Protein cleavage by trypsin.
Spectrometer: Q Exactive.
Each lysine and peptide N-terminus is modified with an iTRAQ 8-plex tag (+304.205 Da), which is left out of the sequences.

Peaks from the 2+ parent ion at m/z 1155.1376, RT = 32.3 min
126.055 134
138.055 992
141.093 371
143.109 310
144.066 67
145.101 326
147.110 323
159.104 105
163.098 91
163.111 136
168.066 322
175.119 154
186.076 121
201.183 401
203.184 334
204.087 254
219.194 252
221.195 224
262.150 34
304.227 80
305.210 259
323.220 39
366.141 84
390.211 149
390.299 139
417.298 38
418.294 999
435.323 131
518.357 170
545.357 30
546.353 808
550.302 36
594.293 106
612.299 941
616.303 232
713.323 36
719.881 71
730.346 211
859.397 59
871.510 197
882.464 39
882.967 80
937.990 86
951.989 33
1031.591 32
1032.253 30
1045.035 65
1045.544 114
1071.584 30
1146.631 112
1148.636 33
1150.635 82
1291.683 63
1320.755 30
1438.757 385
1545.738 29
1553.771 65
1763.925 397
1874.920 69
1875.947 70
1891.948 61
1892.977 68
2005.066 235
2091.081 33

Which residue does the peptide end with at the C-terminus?
R (arginine).

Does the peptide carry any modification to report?
Modifications to report: none.

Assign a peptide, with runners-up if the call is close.
LQPLDFKENPEQSR
Confidence in the match: 0.99
Could also be: none close

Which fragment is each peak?
y1	175.12
y2	262.15
intact tag	305.21
y3	390.21
a1	390.30
b1	418.29
a2	518.36
b2	546.35
y5	616.30
y6-NH3	713.32
y9^2	719.88
y6	730.35
y7	859.40
b5	871.51
y12^2	882.46
y12^2 isotope	882.97
y13-NH3^2	937.99
parent-NH3^2	1146.63
y8	1291.68
y9	1438.76
y10	1553.77
y12	1763.93
y13	1891.95